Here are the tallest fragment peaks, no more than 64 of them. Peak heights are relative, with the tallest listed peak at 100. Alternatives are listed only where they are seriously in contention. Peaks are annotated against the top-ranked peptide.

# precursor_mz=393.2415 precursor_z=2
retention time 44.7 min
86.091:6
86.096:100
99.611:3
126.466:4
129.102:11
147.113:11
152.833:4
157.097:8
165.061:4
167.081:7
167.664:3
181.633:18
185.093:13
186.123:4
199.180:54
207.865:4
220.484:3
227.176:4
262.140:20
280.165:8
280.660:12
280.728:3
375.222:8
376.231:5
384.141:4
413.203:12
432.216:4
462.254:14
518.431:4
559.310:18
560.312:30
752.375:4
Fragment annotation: {"y1": 147.113, "y2": 262.140, "y3": 375.222, "y4": 462.254, "y5": 559.310, "b2": 227.176, "y1-H2O": 129.102, "a2": 199.180, "internal PS-CO": 157.097, "internal PS-H2O": 167.081, "internal PS": 185.093, "internal PSLD": 413.203, "Imm-L/I": 86.096}
Suggested sequence: LIPSLDK (prob. 95%)
Modifications: none; Molecular formula: C36H64N8O11; Calculated monoisotopic mass: 784.4695 Da; Precursor mass error: -1.3 ppm; Backbone bonds with an ion: 5 of 6; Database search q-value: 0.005; Neutral mass: 784.468 Da; Stretches of unproven order: none

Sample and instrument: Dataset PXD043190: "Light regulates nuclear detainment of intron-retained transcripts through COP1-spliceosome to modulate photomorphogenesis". Organism(s): Arabidopsis thaliana. Recorded for this sample: genotype: DCS2 overexpression (YFP tag); treatment: immunoprecipitation bait DCS2 (YFP tag). The protease used was trypsin. Fragmentation: HCD; instrument: Orbitrap Fusion.